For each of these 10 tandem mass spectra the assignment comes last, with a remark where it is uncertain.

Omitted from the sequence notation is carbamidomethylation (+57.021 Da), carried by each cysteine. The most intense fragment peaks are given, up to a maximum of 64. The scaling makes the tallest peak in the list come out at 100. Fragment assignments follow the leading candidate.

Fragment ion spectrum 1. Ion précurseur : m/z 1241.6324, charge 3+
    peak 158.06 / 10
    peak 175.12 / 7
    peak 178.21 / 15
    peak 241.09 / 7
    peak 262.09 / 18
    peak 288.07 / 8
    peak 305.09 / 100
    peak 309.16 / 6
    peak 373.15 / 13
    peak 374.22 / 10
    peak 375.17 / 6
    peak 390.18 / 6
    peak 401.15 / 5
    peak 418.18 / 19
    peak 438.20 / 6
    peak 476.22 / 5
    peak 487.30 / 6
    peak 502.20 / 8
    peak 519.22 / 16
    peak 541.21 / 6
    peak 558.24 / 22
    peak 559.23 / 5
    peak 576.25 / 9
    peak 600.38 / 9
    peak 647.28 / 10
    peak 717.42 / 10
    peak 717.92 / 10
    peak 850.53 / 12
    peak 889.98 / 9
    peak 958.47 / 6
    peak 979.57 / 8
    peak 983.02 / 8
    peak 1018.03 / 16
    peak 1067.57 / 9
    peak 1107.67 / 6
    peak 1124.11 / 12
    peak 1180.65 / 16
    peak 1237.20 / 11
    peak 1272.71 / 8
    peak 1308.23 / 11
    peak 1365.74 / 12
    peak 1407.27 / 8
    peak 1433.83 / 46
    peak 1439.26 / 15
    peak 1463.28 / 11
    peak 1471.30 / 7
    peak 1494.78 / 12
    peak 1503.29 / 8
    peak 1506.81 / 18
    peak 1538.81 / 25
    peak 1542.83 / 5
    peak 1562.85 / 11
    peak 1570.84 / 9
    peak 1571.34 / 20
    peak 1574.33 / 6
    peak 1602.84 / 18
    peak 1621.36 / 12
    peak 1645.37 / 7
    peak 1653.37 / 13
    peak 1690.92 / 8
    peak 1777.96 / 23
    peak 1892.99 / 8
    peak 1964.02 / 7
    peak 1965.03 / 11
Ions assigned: y12 at 1433.83 | y29^2 at 1538.81 | y16 at 1777.96 | y31-CH4SO^2 isotope at 1571.34 | internal AAQM(+15.99) at 418.18 | y29-CH4SO^2 at 1506.81 | y31^2 at 1602.84 | y22^2 at 1180.65 | y19^2 at 1018.03 | y27^2 at 1439.26 | y32^2 at 1653.37 | y28-NH3^2 at 1494.78 | y7 at 850.53 | y21^2 at 1124.11 | y32-CH4SO^2 at 1621.36 | y26^2 at 1365.74 | y18 isotope at 1965.03 | y25^2 at 1308.23 | y23^2 at 1237.20 | y12^2 isotope at 717.92 | y3 at 374.22 | y12^2 at 717.42 | y31-CH4SO^2 at 1570.84 | y20^2 at 1067.57 | y5 at 600.38 | y8 at 979.57 | y17 at 1892.99 | y24^2 at 1272.71 | y15 at 1690.92 | y27-CH4SO^2 at 1407.27 | y28^2 at 1503.29 | y1 at 175.12 | y28-CH4SO^2 at 1471.30 | y18 at 1964.02 | y4 at 487.30 | y30^2 at 1574.33 | y9 at 1107.67
Best candidate: (+42.01)-N(+0.98)M(+15.99)ITGAAQM(+15.99)DAAILLVAADSGAEPQTKEHLLLAQR
ID confidence: 99%
Competing matches: none found

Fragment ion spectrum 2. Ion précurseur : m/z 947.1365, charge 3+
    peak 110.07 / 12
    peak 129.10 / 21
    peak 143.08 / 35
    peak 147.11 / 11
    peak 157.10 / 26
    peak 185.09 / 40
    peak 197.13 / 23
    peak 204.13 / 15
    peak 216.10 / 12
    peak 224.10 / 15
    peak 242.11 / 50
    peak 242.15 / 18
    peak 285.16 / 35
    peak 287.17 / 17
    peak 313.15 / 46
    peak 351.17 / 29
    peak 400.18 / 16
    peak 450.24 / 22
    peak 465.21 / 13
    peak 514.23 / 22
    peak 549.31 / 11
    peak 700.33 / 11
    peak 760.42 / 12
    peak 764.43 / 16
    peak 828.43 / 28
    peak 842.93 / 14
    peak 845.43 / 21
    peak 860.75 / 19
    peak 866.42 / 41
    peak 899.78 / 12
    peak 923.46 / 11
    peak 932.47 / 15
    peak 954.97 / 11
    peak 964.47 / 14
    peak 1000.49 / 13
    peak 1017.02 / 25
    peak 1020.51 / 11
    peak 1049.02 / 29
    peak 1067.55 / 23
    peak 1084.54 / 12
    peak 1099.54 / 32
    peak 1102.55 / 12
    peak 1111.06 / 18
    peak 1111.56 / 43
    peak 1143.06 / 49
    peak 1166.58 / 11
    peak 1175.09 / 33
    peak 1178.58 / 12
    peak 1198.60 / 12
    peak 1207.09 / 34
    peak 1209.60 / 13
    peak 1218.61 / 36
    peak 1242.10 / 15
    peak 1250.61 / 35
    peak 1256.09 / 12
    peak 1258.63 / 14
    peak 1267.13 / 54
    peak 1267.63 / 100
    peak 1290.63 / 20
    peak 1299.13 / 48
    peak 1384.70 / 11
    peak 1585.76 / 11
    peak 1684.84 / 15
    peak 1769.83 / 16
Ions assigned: y25-CH4SO^2 isotope at 1267.63 | y25-CH4SO^2 at 1267.13 | internal PSG at 242.11 | y21^2 at 1143.06 | y25^2 at 1299.13 | internal PSGA at 313.15 | y21-CH4SO^2 isotope at 1111.56 | y25^3 at 866.42 | y24-CH4SO^2 at 1218.61 | y24^2 at 1250.61 | b2 at 143.08 | internal GIN at 285.16 | y23^2 at 1207.09 | y23-CH4SO^2 at 1175.09 | y20^2 at 1099.54 | y19^2 at 1049.02 | y3 at 351.17 | y7 at 828.43 | y19-CH4SO^2 at 1017.02 | y20-CH4SO^2 at 1067.55 | y4-CH4SO at 450.24 | y4 at 514.23 | y1-H2O at 129.10 | y25-NH3^2 at 1290.63 | y21-CH4SO^2 at 1111.06 | b3 at 242.15 | y3-CH4SO at 287.17 | y7-CH4SO at 764.43 | internal PSGAS at 400.18 | internal PSG-H2O at 224.10 | y2 at 204.13 | y9 at 1000.49 | y22^2 at 1178.58 | internal SGA at 216.10 | y5-CH4SO at 549.31 | y6 at 700.33 | y1 at 147.11 | y17-H2O^2 at 954.97 | y18^2 at 1020.51
Best candidate: AAVPSGASTGINEAVELRDGDKSVYM(+15.99)GK as its M+1 isotope
ID confidence: 99%
Competing matches: none found

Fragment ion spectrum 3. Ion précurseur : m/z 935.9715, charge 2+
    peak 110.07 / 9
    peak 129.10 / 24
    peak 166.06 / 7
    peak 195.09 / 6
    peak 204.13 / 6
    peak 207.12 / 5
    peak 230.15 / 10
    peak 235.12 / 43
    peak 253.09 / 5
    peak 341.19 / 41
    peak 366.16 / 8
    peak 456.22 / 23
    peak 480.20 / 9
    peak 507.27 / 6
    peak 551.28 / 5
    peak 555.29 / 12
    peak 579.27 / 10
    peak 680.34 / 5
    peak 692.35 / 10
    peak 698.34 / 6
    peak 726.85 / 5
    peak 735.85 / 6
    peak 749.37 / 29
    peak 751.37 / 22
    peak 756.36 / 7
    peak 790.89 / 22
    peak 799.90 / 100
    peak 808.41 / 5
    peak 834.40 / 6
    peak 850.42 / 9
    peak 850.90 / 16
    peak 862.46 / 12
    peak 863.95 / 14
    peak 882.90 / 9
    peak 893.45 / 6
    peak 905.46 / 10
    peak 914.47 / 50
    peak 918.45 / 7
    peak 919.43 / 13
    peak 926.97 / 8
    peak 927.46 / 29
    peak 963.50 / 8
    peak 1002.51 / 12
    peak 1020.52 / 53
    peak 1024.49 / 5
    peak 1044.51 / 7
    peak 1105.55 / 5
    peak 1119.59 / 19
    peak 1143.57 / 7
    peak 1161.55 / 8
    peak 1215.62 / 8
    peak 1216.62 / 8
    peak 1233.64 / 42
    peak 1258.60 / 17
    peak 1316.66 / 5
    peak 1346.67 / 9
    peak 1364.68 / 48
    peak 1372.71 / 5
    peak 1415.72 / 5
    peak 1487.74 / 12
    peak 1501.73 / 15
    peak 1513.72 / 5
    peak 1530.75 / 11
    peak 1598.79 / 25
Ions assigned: y15^2 at 799.90 | y10 at 1020.52 | y13 at 1364.68 | internal PH at 235.12 | y12 at 1233.64 | y3 at 341.19 | y7 at 749.37 | parent-NH3^2 isotope at 927.46 | y15 at 1598.79 | y1-H2O at 129.10 | y4 at 456.22 | y15-H2O^2 at 790.89 | y11 at 1119.59 | y14 at 1501.73 | y16^2 at 863.95 | y5 at 555.29 | y10-H2O at 1002.51 | y8 at 862.46 | internal PHMNV at 579.27 | y6 at 692.35 | y13-H2O at 1346.67 | imm(H) at 110.07 | b7 at 850.42 | internal PHMN at 480.20 | internal PHM at 366.16 | y9 at 963.50 | y12-H2O at 1215.62 | y12-NH3 at 1216.62 | parent-NH3^2 at 926.97 | y2 at 204.13 | internal GH at 195.09 | internal PH-CO at 207.12 | internal DH at 253.09
Best candidate: (+42.01)-TKPHMNVGTIGHVDHGK as its M+1 isotope
ID confidence: 99%
Competing matches: none found

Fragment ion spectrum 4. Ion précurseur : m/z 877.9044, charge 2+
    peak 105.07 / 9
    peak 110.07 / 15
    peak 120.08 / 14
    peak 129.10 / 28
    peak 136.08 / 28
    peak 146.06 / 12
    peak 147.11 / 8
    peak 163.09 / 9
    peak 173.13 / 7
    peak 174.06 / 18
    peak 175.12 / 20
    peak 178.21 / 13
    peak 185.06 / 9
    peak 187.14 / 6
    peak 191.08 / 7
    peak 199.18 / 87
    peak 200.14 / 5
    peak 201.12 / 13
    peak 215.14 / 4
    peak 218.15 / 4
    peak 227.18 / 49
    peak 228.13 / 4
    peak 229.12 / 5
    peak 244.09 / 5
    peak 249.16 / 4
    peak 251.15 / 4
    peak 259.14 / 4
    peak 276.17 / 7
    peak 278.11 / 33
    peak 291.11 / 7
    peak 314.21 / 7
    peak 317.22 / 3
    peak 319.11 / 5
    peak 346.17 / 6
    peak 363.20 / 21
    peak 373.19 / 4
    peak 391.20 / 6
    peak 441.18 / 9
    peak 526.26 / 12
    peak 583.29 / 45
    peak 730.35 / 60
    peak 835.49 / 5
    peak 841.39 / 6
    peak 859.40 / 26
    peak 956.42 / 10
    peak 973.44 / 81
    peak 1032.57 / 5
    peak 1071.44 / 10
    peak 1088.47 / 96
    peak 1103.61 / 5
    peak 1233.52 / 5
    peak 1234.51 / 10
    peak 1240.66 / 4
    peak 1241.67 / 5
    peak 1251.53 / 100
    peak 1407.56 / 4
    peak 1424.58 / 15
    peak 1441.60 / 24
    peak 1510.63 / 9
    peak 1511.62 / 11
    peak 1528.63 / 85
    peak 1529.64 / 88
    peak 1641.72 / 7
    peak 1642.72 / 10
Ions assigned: none made
Best candidate: none found

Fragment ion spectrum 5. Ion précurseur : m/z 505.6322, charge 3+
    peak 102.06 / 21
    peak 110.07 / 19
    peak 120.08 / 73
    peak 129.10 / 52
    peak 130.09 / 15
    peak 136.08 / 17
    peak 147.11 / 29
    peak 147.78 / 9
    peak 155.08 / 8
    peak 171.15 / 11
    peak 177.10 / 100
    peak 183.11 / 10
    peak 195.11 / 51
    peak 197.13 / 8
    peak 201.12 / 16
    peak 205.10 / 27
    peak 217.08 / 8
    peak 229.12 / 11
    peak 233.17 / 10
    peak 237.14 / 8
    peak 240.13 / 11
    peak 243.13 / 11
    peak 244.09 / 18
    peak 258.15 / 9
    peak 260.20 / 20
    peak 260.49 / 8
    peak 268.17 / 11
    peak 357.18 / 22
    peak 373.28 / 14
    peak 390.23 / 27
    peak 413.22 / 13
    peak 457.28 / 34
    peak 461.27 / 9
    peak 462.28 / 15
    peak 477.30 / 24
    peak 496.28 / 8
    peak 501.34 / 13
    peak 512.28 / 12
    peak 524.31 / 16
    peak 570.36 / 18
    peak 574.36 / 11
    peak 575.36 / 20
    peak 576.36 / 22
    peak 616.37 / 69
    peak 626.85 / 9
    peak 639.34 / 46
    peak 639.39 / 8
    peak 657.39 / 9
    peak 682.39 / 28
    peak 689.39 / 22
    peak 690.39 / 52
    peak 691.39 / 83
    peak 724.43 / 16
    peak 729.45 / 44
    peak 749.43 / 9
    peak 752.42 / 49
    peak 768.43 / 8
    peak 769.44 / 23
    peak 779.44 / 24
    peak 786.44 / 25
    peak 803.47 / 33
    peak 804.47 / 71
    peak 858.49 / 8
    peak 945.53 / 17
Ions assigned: b2-H2O^2 at 120.08 | y5 at 616.37 | y1-H2O at 129.10 | y6 at 729.45 | b4 at 457.28 | y1 at 147.11 | b7 at 786.44 | internal LN(+0.98)Q at 357.18 | imm(E) at 102.06 | y2 at 260.20 | b5 at 570.36 | y8 at 945.53 | y1-NH3 at 130.09 | y3 at 373.28 | y4 at 501.34 | b2-NH3 at 240.13 | b6 at 657.39 | b7-H2O at 768.43 | y7 at 858.49 | b6-H2O at 639.39
Best candidate: KQSILSELN(+0.98)QLLK
ID confidence: 98%
Competing matches: none found

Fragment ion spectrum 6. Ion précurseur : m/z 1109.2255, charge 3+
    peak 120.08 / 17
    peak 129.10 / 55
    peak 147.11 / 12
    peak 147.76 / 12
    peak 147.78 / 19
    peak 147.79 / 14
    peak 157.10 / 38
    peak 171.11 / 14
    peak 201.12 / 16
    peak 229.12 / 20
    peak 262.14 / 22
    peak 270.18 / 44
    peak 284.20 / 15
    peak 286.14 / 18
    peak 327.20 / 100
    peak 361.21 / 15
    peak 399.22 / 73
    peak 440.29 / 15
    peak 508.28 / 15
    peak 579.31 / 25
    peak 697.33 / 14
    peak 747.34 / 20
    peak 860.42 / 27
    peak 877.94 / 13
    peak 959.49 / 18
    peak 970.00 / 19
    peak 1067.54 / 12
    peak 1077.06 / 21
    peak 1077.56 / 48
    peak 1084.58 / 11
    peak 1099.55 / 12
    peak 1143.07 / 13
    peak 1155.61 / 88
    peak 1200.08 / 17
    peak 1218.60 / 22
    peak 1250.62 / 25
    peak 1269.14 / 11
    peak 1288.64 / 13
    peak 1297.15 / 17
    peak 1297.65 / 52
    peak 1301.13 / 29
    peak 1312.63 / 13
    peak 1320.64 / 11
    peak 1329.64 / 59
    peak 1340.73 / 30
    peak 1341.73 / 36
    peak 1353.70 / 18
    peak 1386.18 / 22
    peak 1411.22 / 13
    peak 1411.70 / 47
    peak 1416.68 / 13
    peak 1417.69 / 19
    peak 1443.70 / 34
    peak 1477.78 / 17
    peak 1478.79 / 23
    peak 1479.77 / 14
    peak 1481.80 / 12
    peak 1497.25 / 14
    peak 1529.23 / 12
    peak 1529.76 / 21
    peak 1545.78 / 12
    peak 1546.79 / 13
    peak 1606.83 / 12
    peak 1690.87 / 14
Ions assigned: y11 at 1155.61 | internal IGID at 399.22 | y25^2 at 1329.64 | y25-CH4SO^2 at 1297.65 | y27-CH4SO^2 at 1411.70 | y13 isotope at 1341.73 | y27^2 at 1443.70 | y13 at 1340.73 | y24^2 at 1301.13 | y8 at 860.42 | y23^2 at 1250.62 | y14 isotope at 1478.79 | y26^2 at 1386.18 | y23-CH4SO^2 at 1218.60 | y7 at 747.34 | internal GID at 286.14 | y9 at 959.49 | b25^2 at 1353.70 | y22^2 at 1200.08 | y14 at 1477.78 | internal VVIQ at 440.29 | internal IGI at 284.20 | y14 2nd isotope at 1479.77 | b12 at 1288.64 | y15 at 1606.83 | y25-H2O^2 at 1320.64 | y24-CH4SO^2 at 1269.14
Best candidate: (+42.01)-IIGIDLGTTN(+0.98)SCVAIM(+15.99)EHGKPVVIQNSEGGR as its M+1 isotope
ID confidence: 99%
Competing matches: none found

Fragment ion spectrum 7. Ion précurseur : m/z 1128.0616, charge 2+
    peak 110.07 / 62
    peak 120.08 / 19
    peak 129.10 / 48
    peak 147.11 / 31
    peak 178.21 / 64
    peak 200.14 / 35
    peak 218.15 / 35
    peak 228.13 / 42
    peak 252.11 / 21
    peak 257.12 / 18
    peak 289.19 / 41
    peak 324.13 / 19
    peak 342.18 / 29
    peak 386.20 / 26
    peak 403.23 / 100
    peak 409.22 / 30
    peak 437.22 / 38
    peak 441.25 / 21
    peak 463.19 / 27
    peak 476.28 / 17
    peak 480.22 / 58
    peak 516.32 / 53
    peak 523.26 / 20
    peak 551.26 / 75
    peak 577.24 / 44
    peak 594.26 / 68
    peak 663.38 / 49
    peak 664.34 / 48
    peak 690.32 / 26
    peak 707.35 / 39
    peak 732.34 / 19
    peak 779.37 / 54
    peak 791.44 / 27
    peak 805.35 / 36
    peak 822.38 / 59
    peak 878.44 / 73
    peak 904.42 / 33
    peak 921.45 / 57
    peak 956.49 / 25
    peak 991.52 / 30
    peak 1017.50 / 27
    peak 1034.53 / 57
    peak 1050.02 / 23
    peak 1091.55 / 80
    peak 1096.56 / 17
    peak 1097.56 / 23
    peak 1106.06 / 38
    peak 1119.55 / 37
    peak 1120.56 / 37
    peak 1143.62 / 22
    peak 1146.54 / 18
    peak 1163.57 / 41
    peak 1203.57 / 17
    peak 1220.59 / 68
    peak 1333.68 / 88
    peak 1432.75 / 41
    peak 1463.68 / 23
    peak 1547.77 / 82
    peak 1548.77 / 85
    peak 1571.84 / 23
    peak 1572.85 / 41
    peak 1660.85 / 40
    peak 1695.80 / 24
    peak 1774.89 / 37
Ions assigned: y4 at 403.23 | y12 at 1333.68 | y14 isotope at 1548.77 | y14 at 1547.77 | y10 at 1091.55 | b11 at 1220.59 | b5 at 594.26 | imm(H) at 110.07 | b7 at 822.38 | b8 at 921.45 | b9 at 1034.53 | y5 at 516.32 | y6 at 663.38 | y1-H2O at 129.10 | b5-NH3 at 577.24 | internal IN at 228.13 | b10 at 1163.57 | y13 at 1432.75 | y3 at 289.19 | y15 at 1660.85 | b6 at 707.35 | b7-NH3 at 805.35 | y2 at 218.15 | y2-H2O at 200.14 | b8-NH3 at 904.42 | y1 at 147.11 | b3 at 342.18 | b9-NH3 at 1017.50 | y7 at 791.44 | y4-NH3 at 386.20 | b6-NH3 at 690.32 | y19^2 at 1050.02 | b13 at 1463.68 | internal GEH at 324.13 | imm(F) at 120.08 | b13^2 at 732.34 | internal NAA at 257.12 | b10-NH3 at 1146.54 | b11-NH3 at 1203.57
Best candidate: (+42.01)-LGEHN(+0.98)IDVLEGNEQFINAAK as its M+1 isotope
ID confidence: 90%
Competing matches: none found

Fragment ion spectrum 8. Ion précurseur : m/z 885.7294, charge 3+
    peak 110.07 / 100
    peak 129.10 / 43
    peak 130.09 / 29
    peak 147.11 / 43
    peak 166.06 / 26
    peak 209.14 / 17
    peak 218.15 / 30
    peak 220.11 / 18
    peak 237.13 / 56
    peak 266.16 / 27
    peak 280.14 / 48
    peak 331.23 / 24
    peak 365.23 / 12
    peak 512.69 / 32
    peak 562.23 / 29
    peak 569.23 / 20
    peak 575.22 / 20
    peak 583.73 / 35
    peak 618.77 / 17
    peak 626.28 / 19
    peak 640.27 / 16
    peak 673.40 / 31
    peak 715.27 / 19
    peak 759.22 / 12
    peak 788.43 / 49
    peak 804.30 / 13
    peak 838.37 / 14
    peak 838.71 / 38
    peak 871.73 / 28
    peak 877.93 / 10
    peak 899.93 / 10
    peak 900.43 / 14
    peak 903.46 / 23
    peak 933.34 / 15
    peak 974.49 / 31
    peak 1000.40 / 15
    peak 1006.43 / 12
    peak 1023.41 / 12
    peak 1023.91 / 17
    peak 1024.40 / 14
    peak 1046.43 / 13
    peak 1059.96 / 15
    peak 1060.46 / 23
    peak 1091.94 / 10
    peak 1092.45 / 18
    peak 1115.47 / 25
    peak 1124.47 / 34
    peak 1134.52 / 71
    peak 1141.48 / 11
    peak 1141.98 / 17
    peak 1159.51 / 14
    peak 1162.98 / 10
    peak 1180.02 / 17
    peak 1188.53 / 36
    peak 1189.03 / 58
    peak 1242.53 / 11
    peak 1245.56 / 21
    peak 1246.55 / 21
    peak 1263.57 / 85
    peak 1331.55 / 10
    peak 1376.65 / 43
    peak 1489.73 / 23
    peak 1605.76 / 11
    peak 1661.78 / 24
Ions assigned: imm(H) at 110.07 | y11 at 1263.57 | y10 at 1134.52 | y20^2 isotope at 1189.03 | y7 at 788.43 | y1-H2O at 129.10 | y12 at 1376.65 | y1 at 147.11 | y21^3 isotope at 838.71 | y20^2 at 1188.53 | y19^2 at 1124.47 | y9 at 974.49 | y6 at 673.40 | y2 at 218.15 | y1-NH3 at 130.09 | internal HK at 266.16 | y19-H2O^2 at 1115.47 | y3 at 331.23 | y15 at 1661.78 | y13 at 1489.73 | y18^2 isotope at 1060.46 | y8 at 903.46 | y11-H2O isotope at 1246.55 | y11-H2O at 1245.56 | y20-NH3^2 at 1180.02 | y18^2 at 1059.96 | y16^2 isotope at 900.43 | y21^3 at 838.37 | y16^2 at 899.93
Best candidate: (+42.01)-VHKECCHGDLLECADDRADLAK as its M+1 isotope
ID confidence: 99%
Competing matches: none found

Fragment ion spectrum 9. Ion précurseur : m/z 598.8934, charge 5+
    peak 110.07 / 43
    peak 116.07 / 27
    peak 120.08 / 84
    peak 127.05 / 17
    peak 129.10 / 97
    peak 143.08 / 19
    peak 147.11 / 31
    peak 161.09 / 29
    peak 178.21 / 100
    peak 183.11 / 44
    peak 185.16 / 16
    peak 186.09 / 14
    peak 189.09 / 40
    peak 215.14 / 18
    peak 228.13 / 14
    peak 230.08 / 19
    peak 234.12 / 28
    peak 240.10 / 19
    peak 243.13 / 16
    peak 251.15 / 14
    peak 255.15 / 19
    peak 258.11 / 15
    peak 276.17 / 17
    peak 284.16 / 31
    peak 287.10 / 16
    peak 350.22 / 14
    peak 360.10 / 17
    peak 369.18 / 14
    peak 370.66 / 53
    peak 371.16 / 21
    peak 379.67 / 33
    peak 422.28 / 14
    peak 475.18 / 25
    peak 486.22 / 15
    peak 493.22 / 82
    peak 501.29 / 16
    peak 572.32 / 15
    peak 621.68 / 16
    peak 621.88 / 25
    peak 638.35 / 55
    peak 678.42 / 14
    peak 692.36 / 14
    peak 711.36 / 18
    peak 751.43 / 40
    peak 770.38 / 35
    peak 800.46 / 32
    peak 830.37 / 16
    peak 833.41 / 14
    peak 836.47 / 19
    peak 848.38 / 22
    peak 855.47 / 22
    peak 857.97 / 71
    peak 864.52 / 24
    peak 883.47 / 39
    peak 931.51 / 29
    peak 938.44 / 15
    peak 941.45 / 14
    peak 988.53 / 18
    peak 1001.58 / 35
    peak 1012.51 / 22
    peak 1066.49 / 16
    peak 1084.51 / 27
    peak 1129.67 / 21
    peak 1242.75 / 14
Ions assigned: none made
Best candidate: none found

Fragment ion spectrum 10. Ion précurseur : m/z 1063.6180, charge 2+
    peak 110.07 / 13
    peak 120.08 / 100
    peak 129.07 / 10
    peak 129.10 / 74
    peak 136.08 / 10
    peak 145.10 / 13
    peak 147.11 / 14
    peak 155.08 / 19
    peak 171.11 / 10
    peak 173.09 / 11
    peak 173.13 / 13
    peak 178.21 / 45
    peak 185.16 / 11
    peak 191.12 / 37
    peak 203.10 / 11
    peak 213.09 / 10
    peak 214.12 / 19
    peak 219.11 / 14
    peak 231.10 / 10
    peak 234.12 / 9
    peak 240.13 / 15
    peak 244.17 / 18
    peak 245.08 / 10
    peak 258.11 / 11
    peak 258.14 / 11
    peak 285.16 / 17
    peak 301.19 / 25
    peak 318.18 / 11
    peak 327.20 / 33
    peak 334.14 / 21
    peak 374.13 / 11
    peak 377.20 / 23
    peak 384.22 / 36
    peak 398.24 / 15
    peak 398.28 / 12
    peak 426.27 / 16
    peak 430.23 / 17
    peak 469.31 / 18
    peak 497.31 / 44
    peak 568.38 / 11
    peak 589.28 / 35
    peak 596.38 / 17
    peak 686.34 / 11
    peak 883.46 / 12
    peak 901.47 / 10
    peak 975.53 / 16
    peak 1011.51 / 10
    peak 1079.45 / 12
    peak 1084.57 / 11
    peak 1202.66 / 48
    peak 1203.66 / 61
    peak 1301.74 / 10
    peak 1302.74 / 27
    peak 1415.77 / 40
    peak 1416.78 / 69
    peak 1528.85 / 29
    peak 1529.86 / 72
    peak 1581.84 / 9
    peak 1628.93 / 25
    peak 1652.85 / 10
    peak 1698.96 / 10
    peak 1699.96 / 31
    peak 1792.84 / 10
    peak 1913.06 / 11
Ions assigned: none made
Best candidate: unassigned

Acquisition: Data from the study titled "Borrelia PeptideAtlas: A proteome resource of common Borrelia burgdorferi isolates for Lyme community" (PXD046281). Source organism: Borreliella burgdorferi. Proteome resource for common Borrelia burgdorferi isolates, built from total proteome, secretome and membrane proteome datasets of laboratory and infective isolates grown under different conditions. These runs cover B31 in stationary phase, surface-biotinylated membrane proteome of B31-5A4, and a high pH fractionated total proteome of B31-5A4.